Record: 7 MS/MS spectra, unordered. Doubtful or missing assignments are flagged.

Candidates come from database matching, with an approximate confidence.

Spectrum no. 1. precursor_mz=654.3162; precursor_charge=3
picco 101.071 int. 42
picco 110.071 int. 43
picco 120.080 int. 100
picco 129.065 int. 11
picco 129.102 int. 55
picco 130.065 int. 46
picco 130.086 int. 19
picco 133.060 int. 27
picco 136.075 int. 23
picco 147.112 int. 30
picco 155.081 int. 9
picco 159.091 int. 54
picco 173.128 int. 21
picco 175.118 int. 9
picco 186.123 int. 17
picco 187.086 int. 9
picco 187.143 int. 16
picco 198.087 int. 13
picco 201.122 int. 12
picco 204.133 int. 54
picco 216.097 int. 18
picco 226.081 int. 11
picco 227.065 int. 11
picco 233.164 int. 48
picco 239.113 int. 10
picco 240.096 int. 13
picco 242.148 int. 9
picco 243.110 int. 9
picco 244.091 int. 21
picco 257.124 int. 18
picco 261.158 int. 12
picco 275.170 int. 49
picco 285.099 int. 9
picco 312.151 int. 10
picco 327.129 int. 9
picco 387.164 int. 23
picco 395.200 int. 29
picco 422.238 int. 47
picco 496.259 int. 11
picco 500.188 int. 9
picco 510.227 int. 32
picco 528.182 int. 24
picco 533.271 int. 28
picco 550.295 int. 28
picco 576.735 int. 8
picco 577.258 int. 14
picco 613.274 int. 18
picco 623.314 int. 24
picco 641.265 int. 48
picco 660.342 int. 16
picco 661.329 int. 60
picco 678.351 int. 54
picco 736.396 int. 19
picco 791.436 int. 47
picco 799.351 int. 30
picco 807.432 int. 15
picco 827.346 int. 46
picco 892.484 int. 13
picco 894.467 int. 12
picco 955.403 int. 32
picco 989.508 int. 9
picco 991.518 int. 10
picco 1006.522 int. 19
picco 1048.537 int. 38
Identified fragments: 147.112 -> y1 +K, 204.133 -> y2 +G, 275.170 -> y3 +A, 422.238 -> y4 +F, 550.295 -> y5 +Q, 678.351 -> y6 +Q, 791.436 -> y7 +L, 892.484 -> y8 +T, 1006.522 -> y9 +N, 244.091 -> b2 +DQ, 528.182 -> b4 +M(+15.99)H, 641.265 -> b5 +L, 827.346 -> b6 +W, 955.403 -> b7 +Q, 129.102 -> y1-H2O, 130.086 -> y1-NH3, 186.123 -> y2-H2O, 533.271 -> y5-NH3, 661.329 -> y6-NH3, 989.508 -> y9-NH3, 226.081 -> b2-H2O, 227.065 -> b2-NH3, 327.129 -> b3-CH4SO, 216.097 -> a2, 500.188 -> a4, 613.274 -> a5, 799.351 -> a6, 129.065 -> int AG, 242.148 -> int LQ, 243.110 -> int QN, 257.124 -> int QQ, 285.099 -> int M(+15.99)H, 101.071 -> Imm-Q, 110.071 -> Imm-H, 120.080 -> Imm-F, 159.091 -> Imm-W
Interpretation: DQM(+15.99)HLWQNTLQQFAGK 99%
Chemical formula: C86H129N25O26S
Error: +0.3 ppm
Matched intensity: 68%
Bonds covered: 13 of 15

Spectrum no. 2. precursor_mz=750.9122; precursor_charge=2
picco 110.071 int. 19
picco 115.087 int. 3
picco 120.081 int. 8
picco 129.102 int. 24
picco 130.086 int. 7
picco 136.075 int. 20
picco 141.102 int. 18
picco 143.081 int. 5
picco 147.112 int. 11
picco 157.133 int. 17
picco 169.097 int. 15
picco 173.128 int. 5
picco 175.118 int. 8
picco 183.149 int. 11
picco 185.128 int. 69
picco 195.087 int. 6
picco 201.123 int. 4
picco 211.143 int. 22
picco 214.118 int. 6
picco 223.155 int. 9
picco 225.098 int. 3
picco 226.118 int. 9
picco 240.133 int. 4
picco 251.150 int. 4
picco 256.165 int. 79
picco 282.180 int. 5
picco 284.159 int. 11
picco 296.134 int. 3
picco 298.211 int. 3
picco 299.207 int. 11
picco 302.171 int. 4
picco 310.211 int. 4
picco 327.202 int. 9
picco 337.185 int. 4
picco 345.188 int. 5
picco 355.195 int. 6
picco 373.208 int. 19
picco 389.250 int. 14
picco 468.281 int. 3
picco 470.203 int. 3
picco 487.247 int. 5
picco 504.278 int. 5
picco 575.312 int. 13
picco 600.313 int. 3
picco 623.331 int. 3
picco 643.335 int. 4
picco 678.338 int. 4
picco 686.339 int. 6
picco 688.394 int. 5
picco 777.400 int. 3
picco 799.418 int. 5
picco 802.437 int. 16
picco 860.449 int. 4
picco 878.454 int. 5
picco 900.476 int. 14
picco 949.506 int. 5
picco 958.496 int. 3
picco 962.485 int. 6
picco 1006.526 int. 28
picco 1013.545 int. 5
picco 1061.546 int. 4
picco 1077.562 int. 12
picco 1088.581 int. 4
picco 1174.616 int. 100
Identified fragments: 175.118 -> y1 +R, 389.250 -> y3 +IT, 504.278 -> y4 +D, 575.312 -> y5 +A, 688.394 -> y6 +L, 802.437 -> y7 +N, 949.506 -> y8 +F, 1006.526 -> y9 +G, 1077.562 -> y10 +A, 1174.616 -> y11 +P, 623.331 -> y12++ +A, 185.128 -> b2 +LA, 256.165 -> b3 +A, 327.202 -> b4 +A, 487.247 -> y4-NH3, 157.133 -> a2, 299.207 -> a4, 115.087 -> int AA-CO, 141.102 -> int AP-CO, 143.081 -> int AA, 169.097 -> int AP, 214.118 -> int AAA, 226.118 -> int PAG, 240.133 -> int AAP, 600.313 -> int PAGFNL, 120.081 -> Imm-F
Interpretation: LAAAPAGFNLADITR 99%
Chemical formula: C67H109N19O20
Error: +0.1 ppm
Matched intensity: 63%
Bonds covered: 12 of 14

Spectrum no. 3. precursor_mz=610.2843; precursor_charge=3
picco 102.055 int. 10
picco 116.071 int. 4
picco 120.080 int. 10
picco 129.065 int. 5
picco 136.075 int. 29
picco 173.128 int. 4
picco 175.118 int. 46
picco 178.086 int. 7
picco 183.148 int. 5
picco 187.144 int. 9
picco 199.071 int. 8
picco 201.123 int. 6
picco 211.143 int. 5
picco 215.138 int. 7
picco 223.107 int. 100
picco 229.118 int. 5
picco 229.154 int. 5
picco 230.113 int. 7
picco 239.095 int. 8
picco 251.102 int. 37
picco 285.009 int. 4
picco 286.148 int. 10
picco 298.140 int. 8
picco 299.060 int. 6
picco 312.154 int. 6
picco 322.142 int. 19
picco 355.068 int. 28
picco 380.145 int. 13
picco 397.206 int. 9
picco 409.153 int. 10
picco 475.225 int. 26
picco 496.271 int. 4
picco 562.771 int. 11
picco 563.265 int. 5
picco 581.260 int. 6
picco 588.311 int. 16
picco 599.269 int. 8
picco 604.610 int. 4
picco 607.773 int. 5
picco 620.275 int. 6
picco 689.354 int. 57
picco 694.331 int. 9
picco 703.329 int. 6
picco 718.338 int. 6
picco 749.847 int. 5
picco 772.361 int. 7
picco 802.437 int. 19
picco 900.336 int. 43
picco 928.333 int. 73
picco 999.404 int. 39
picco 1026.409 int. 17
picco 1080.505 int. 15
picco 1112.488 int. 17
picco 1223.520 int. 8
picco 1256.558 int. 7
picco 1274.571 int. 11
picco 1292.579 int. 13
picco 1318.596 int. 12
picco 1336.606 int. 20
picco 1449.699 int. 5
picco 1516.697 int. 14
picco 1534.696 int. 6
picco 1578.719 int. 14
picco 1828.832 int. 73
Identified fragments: 1223.520 -> y9, 1336.606 -> y10 +L, 1449.699 -> y11 +L, 1578.719 -> y12 +E, 251.102 -> b2 +SY, 380.145 -> b3 +E, 1318.596 -> y10-H2O, 475.225 -> b4-H2O, 588.311 -> b5-H2O, 223.107 -> a2, 604.610 -> prec-NH3+++, 1828.832 -> prec, 102.055 -> Imm-E, 136.075 -> Imm-Y
Interpretation: SYELLMVENYYNYK 35%

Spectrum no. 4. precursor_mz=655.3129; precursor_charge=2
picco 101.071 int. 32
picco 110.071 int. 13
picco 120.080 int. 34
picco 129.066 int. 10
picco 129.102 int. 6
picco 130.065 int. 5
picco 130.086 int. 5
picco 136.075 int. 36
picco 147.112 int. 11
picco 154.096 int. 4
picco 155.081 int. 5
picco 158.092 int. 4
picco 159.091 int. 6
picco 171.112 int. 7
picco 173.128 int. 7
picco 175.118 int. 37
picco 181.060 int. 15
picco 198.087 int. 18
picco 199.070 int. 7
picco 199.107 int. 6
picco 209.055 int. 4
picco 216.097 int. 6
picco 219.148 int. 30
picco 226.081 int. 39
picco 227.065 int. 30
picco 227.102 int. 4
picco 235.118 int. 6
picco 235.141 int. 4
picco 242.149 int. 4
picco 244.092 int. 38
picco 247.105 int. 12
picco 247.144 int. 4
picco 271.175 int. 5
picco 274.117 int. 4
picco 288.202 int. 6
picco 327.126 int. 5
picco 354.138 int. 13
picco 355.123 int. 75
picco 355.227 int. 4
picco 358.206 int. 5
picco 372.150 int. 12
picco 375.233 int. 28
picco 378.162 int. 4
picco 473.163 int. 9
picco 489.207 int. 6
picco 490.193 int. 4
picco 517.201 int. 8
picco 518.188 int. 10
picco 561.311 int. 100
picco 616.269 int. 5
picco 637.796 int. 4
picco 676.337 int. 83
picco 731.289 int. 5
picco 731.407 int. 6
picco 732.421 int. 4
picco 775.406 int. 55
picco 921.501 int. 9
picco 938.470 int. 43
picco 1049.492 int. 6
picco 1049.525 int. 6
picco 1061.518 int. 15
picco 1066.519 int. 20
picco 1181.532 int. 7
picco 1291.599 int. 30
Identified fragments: 175.118 -> y1 +R, 288.202 -> y2 +I, 375.233 -> y3 +S, 561.311 -> y4 +W, 676.337 -> y5 +D, 775.406 -> y6 +V, 938.470 -> y7 +Y, 1066.519 -> y8 +Q, 244.092 -> b2 +QD, 372.150 -> b3 +Q, 158.092 -> y1-NH3, 271.175 -> y2-NH3, 358.206 -> y3-NH3, 1049.492 -> y8-NH3, 226.081 -> b2-H2O, 227.065 -> b2-NH3, 354.138 -> b3-H2O, 355.123 -> b3-NH3, 517.201 -> b4-H2O, 518.188 -> b4-NH3, 616.269 -> b5-H2O, 731.289 -> b6-H2O, 101.071 -> a1, 216.097 -> a2, 274.117 -> int WS, 378.162 -> int YVD, 136.075 -> Imm-Y, 159.091 -> Imm-W
Interpretation: QDQYVDWSIR 99%
Chemical formula: C58H84N16O19
Error: +1.1 ppm
Matched intensity: 69%
Bonds covered: 8 of 9

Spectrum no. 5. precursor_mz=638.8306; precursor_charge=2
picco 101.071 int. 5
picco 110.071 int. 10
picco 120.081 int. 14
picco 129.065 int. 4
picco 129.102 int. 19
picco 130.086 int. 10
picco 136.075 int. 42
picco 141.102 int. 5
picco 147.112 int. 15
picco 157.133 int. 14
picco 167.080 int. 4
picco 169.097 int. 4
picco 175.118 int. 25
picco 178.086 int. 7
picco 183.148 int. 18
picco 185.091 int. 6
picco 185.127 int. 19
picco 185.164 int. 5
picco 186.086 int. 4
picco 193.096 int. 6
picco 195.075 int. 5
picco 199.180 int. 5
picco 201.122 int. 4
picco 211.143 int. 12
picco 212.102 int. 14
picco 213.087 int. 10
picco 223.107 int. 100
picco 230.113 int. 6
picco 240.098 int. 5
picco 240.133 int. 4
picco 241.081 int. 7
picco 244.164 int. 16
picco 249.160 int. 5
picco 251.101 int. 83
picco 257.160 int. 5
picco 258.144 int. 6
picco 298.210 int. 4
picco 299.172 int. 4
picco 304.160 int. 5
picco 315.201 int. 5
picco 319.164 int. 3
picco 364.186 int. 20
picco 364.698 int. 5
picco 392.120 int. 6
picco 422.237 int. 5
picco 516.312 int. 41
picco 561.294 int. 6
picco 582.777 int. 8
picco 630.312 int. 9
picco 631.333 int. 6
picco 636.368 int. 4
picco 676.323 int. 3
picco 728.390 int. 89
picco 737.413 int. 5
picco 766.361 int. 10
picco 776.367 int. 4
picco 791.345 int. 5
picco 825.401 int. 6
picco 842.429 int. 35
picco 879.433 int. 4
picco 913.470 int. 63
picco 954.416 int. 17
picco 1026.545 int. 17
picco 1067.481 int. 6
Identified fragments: 175.118 -> y1 +R, 304.160 -> y2 +E, 516.312 -> y4 +LV, 631.333 -> y5 +D, 728.390 -> y6 +P, 364.698 -> y6++, 842.429 -> y7 +N, 913.470 -> y8 +A, 1026.545 -> y9 +I, 251.101 -> b2 +SY, 364.186 -> b3 +I, 825.401 -> y7-NH3, 223.107 -> a2, 630.312 -> prec-NH3++, 157.133 -> int IA-CO, 185.091 -> int PD-CO, 185.127 -> int IA, 186.086 -> int AN, 212.102 -> int NP, 213.087 -> int PD, 299.172 -> int IAN, 136.075 -> Imm-Y
Interpretation: SYIANPDLVER 99%
Chemical formula: C56H89N15O19
Error: +0.6 ppm
Matched intensity: 67%
Bonds covered: 8 of 10

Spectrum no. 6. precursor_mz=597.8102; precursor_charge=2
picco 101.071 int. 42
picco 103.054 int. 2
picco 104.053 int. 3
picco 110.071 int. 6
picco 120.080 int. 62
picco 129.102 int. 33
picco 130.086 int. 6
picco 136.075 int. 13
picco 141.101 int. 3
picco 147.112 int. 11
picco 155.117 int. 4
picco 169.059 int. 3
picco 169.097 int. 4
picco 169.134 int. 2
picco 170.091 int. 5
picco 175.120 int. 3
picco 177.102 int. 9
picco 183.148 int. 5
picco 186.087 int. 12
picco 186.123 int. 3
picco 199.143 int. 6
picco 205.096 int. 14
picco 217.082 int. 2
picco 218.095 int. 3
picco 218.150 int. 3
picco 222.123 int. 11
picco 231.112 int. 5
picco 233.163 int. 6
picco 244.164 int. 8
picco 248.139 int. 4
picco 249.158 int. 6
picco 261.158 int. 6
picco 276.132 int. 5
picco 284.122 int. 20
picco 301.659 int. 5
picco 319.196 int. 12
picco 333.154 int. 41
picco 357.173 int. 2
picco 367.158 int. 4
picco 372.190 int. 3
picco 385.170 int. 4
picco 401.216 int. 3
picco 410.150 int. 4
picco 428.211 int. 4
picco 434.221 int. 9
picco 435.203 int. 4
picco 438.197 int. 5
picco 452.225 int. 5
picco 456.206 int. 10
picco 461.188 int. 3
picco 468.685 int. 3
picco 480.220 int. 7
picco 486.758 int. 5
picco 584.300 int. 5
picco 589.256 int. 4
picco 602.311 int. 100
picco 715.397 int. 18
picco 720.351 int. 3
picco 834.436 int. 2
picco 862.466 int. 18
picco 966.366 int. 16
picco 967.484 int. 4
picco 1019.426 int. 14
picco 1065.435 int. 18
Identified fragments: 147.112 -> y1 +K, 218.150 -> y2 +A, 319.196 -> y3 +T, 434.221 -> y4 +D, 602.311 -> y6 +PA, 301.659 -> y6++, 715.397 -> y7 +I, 862.466 -> y8 +F, 205.096 -> b2 +FG, 333.154 -> b3 +Q, 480.220 -> b4 +F, 129.102 -> y1-H2O, 130.086 -> y1-NH3, 584.300 -> y6-H2O, 486.758 -> y9-H2O++, 177.102 -> a2, 452.225 -> a4, 141.101 -> int PA-CO, 169.097 -> int PA, 186.087 -> int GQ, 217.082 -> int DT, 233.163 -> int FI-CO, 248.139 -> int QF-CO, 261.158 -> int FI, 276.132 -> int QF, 284.122 -> int PAD, 385.170 -> int PADT, 456.206 -> int PADTA, 101.071 -> Imm-Q, 120.080 -> Imm-F
Interpretation: FGQFIPADTAK 99%
Chemical formula: C56H83N13O16
Error: -1.9 ppm
Matched intensity: 72%
Bonds covered: 8 of 10

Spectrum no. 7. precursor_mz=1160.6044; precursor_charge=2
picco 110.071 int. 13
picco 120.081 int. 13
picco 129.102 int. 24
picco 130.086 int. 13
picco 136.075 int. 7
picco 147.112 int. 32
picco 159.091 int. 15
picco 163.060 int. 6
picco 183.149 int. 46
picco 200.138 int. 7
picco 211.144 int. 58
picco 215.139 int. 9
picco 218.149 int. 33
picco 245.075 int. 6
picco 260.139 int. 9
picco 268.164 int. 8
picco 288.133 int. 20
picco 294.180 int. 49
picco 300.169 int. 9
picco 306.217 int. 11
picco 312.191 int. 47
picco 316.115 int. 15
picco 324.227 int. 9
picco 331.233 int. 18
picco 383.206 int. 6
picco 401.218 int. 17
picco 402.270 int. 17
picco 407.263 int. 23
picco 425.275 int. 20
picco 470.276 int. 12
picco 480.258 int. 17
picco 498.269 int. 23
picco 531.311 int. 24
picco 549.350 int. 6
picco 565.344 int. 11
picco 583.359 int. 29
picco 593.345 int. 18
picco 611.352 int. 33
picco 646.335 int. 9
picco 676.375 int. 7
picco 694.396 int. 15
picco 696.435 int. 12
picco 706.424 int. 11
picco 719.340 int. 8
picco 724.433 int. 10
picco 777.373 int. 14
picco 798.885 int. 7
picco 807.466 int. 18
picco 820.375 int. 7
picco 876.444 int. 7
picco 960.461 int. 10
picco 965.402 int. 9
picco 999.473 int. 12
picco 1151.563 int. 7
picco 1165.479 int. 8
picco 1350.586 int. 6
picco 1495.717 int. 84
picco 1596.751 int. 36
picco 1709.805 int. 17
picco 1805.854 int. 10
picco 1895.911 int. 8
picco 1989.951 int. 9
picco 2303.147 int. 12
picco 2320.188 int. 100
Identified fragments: 147.112 -> y1 +K, 218.149 -> y2 +A, 331.233 -> y3 +L, 402.270 -> y4 +A, 531.311 -> y5 +E, 646.335 -> y6 +D, 777.373 -> y7 +M, 876.444 -> y8 +V, 1495.717 -> y13, 1596.751 -> y14 +T, 798.885 -> y14++, 1895.911 -> y16 +WL, 211.144 -> b2 +LP, 324.227 -> b3 +L, 425.275 -> b4 +T, 611.352 -> b5 +W, 724.433 -> b6 +L, 1989.951 -> b17, 129.102 -> y1-H2O, 130.086 -> y1-NH3, 200.138 -> y2-H2O, 306.217 -> b3-H2O, 407.263 -> b4-H2O, 593.345 -> b5-H2O, 706.424 -> b6-H2O, 807.466 -> b7-H2O, 183.149 -> a2, 583.359 -> a5, 2320.188 -> prec, 215.139 -> int LT, 245.075 -> int DE, 260.139 -> int TW-CO, 288.133 -> int TW, 294.180 -> int PLT-H2O, 300.169 -> int WL, 312.191 -> int PLT, 316.115 -> int DEA, 383.206 -> int LTW-H2O, 401.218 -> int LTW, 498.269 -> int PLTW, 719.340 -> int PEHQQV, 110.071 -> Imm-H, 159.091 -> Imm-W
Interpretation: LPLTWLTPEHQQVMDEALAK 99%
Chemical formula: C105H166N26O31S
Error: +0.4 ppm
Matched intensity: 82%
Bonds covered: 14 of 19

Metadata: The digestion used trypsin. The spectra were recorded on Q Exactive. Multiply charged fragments may be listed at their singly charged m/z, since the data were charge-deconvoluted.